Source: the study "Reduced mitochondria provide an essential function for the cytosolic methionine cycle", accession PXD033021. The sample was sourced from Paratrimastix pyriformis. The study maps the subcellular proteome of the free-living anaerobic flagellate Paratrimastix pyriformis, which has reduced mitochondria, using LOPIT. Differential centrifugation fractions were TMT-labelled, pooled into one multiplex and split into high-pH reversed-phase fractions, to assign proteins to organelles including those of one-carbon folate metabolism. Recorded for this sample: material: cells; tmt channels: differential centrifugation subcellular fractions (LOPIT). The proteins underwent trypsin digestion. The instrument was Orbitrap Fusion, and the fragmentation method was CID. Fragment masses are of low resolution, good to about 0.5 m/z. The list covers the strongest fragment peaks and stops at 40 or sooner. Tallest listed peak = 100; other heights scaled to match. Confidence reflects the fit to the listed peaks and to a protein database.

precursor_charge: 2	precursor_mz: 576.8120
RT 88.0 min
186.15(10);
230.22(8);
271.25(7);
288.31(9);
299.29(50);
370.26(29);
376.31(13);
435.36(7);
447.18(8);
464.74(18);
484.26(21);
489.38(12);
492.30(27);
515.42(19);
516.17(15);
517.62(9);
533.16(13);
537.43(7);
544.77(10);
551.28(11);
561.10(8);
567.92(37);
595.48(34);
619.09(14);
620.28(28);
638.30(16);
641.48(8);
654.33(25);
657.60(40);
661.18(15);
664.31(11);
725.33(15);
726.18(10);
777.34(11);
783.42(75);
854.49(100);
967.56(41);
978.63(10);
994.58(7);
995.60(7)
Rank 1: NALAYQGFLR
Est. probability: 99%
Not ruled out: none close
Calculated mass: 1151.6087 Da; Backbone bonds with an ion: 8 of 9; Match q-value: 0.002; Protein match: Etoposide-induced protein 2.4-domain-containing protein (PAPYR_3829, A0ABQ8UPA2); Organism: Paratrimastix pyriformis; Residues whose order the peaks leave open: N1-A2
Explained peaks: y2 (288.31) | y3 (435.36) | y4 (492.30) | y5 (620.28) | y6 (783.42) | y7 (854.49) | y8 (967.56) | y8^2 (484.26) | b2 (186.15) | b3 (299.29) | b4 (370.26) | b5 (533.16) | b9 (978.63) | b5-NH3 (516.17) | parent-H2O^2 (567.92)